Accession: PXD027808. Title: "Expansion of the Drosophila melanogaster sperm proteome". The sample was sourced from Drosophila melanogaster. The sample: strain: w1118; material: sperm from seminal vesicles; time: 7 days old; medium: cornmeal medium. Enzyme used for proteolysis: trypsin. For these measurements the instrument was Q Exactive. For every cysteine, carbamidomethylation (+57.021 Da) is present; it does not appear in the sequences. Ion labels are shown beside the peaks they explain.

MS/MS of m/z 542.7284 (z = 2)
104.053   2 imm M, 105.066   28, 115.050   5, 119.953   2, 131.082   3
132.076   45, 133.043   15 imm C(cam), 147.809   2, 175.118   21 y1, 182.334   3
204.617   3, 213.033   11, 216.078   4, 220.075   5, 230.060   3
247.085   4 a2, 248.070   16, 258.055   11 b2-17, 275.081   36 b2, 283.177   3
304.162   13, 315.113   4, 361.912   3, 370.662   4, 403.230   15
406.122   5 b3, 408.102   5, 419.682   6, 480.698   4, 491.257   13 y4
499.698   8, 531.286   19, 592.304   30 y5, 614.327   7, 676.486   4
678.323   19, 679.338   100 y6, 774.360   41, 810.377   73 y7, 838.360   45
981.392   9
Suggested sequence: NCMSTTNTR, probability 99%
Modifications: only the fixed ones; Elemental formula: C39H69N15O17S2; Backbone bonds with an ion: 5 of 8; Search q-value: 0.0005; Residues whose order the peaks leave open: N1-C2, T6-T8